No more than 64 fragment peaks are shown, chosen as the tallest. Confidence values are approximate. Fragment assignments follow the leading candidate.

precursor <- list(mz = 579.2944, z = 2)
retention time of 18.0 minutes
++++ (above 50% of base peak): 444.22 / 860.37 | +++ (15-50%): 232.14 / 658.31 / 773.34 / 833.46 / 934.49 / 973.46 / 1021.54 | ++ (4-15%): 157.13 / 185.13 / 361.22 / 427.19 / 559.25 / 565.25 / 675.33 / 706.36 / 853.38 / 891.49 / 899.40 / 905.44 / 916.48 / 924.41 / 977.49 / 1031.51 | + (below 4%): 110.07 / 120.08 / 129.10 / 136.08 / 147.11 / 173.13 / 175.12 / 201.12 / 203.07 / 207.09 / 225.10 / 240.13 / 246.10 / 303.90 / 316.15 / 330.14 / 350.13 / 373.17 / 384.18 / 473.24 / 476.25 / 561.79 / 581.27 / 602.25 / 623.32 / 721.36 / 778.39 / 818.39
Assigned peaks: 175.12 is y1 +R, 232.14 is y2 +G, 444.22 is y4 +PD, 559.25 is y5 +D, 658.31 is y6 +V, 773.34 is y7 +D, 860.37 is y8 +S, 973.46 is y9 +I, 185.13 is b2 +AI, 427.19 is y4-NH3, 157.13 is a2, 173.13 is int IS-CO, 201.12 is int IS, 203.07 is int SD, 316.15 is int ISD
Peptide matches:
* AIISDVDPDGR [0.99]
Mods: none; Elemental formula: C48H80N14O19; Matched intensity: 58%; Cleavages seen: 8 of 10; Observed mass: 1156.574 Da; Residues the ladder does not order: A1-I2, P8-D9

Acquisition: Taxon: Polytomella sp. SAG 198.80. Sample conditions: strain: SAG 198.80; material: cells; medium: HBP medium with butyrate (1 gC/L); time: exponential growth phase. The proteins were cleaved with trypsin. Instrument = Q Exactive HF.